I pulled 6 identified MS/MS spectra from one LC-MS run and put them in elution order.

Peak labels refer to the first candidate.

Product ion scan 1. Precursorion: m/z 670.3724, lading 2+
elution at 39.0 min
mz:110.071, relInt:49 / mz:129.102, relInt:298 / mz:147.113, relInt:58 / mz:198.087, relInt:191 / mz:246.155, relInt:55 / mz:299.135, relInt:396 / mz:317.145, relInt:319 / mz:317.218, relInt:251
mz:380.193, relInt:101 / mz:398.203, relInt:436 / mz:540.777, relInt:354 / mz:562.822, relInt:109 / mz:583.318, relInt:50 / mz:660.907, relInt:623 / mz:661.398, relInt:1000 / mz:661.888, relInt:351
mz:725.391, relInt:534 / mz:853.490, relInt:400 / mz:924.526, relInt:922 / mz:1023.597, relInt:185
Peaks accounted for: 110.071 H immonium; 129.102 y1-H2O; 147.113 y1; 198.087 b3-H2O; 299.135 b4-H2O; 317.145 b4; 317.218 y3; 398.203 b5-H2O; 540.777 b12(2+); 562.822 y11(2+); 725.391 y7; 853.490 y8; 924.526 y9; 1023.597 y10
Suggested sequence: GSATVAKAEAHGLK, high
Formula: C57H98N18O19; Calculated monoisotopic mass: 1338.7256 Da; Error: +3.5 ppm; Intensity explained: 67%; Observed mass: 1338.730 Da

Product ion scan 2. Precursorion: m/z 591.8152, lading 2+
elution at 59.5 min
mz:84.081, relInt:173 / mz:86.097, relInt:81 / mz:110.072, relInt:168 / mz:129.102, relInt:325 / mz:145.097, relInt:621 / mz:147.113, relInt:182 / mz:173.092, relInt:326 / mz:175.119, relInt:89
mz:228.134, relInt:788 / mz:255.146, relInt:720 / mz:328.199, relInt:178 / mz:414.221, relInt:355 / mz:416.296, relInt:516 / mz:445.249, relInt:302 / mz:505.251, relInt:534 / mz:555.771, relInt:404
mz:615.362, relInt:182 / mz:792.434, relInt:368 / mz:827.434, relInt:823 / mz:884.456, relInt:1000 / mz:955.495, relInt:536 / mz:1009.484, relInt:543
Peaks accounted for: 175.119 y1; 228.134 b3; 414.221 y8(2+); 445.249 y4; 615.362 y6; 827.434 y8; 884.456 y9; 955.495 y10
Suggested sequence: AGVAGPDAVAQAR, high
Formula: C49H83N17O17; Calculated monoisotopic mass: 1181.6153 Da; Error: +0.5 ppm; Intensity explained: 44%; Observed mass: 1181.616 Da

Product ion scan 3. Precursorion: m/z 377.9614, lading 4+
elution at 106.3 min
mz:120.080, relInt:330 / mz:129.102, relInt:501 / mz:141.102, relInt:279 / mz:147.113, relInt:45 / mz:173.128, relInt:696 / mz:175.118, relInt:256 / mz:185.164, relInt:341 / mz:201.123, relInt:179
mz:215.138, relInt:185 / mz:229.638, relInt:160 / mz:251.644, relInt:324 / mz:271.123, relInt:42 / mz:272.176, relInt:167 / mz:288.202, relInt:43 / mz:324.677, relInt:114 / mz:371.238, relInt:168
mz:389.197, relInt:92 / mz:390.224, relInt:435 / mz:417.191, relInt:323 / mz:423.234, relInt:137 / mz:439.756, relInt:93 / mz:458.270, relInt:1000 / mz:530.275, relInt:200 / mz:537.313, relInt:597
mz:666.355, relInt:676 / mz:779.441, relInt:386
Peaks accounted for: 129.102 y1-H2O; 147.113 y1; 271.123 b2-NH3; 324.677 y5-H2O(2+); 389.197 a3; 390.224 y6(2+); 417.191 b3; 439.756 y7(2+); 530.275 b4; 537.313 y4; 666.355 y5; 779.441 y6
Suggested sequence: MREITVLEAYRK, high
Formula: C66H113N19O19S; Calculated monoisotopic mass: 1507.8181 Da; Error: -1.1 ppm; Intensity explained: 45%; Observed mass: 1507.816 Da

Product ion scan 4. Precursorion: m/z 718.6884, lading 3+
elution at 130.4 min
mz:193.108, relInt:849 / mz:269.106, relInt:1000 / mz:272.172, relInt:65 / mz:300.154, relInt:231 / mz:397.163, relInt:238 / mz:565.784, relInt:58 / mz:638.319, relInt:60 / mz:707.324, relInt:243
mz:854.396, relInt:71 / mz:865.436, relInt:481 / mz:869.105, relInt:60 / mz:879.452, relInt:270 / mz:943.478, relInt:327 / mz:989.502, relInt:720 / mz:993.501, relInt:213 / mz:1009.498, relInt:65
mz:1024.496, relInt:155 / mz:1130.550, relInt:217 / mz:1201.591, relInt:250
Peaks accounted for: 269.106 b2; 397.163 b4; 565.784 y11(2+); 638.319 y6; 707.324 b7; 854.396 b8; 865.436 y9; 879.452 y17(2+); 943.478 y19(2+); 993.501 y10; 1024.496 b10; 1130.550 y11; 1201.591 y12
Suggested sequence: HMGAPNVFVAHQGGISFGAEK, fairly high
Formula: C96H144N28O27S; Calculated monoisotopic mass: 2153.0476 Da; Error: -2.0 ppm; Intensity explained: 64%; Observed mass: 2153.043 Da

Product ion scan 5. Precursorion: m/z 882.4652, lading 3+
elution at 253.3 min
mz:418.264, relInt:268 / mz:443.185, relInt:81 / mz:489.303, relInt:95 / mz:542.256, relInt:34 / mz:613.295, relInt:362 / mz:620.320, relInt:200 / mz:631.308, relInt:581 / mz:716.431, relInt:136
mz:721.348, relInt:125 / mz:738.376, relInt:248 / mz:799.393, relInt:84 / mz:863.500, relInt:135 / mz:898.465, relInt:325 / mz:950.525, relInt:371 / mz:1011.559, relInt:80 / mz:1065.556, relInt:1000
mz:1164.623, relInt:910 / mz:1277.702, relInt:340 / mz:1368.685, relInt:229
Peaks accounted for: 418.264 y4; 489.303 y5; 613.295 b6-H2O; 631.308 b6; 716.431 y7; 799.393 b8; 863.500 y8; 898.465 b9; 950.525 y9; 1011.559 b10; 1065.556 y10; 1164.623 y11; 1277.702 y12; 1368.685 b14
Suggested sequence: APDFTVPAVLGNGEIVDSFNLASAIK, fairly high
Formula: C120H189N29O38; Calculated monoisotopic mass: 2644.3748 Da; Error: -0.4 ppm; Intensity explained: 88%; Observed mass: 2644.374 Da

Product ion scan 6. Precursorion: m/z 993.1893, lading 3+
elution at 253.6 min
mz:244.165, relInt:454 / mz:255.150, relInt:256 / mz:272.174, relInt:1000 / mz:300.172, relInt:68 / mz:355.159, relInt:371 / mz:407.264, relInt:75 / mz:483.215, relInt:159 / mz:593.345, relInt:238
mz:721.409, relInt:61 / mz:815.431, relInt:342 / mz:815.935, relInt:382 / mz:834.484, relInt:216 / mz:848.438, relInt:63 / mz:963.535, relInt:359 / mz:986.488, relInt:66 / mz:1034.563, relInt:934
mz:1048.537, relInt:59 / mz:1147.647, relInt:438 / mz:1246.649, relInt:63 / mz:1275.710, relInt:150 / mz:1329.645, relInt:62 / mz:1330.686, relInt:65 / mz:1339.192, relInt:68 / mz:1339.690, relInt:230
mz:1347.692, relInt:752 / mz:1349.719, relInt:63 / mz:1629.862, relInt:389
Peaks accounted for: 272.174 a2; 300.172 b2; 355.159 internal PEQ; 407.264 y3; 483.215 internal PEQQ; 593.345 y4; 721.409 y5; 815.431 y13(2+); 815.935 y13(2+)+i; 834.484 y6; 848.438 b7; 963.535 y7; 1034.563 y8; 1147.647 y9; 1246.649 b11; 1275.710 y10; 1330.686 b12-NH3; 1339.192 y23(2+); 1339.690 y23(2+)+i; 1347.692 b12; 1629.862 y13
Suggested sequence: WIGSEFKPSTLTPEQQLAELQWFIK via the M+1 peak, fairly high
Formula: C141H210N32O39; Calculated monoisotopic mass: 2975.5433 Da; Intensity explained: 87%; Observed mass: 2976.546 Da (M+1 peak)

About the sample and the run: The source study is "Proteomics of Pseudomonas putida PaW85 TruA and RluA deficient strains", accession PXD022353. Organism(s): Pseudomonas putida KT2440. The study asks how loss of the tRNA pseudouridine synthases TruA or RluA changes the proteome of Pseudomonas putida, in relation to an elevated mutation frequency. Wild-type, truA deletion and rluA deletion strains were grown in three independent cultures each to mid-log phase and compared by label-free whole-cell proteomics. Recorded for this sample: strain: PaW85 (KT2440 isogenic); material: whole cells; genotype: wild type; medium: M9 glucose + casamino acids; time: mid-log phase. Protein digestion was performed with trypsin. Instrument used: LTQ Orbitrap XL.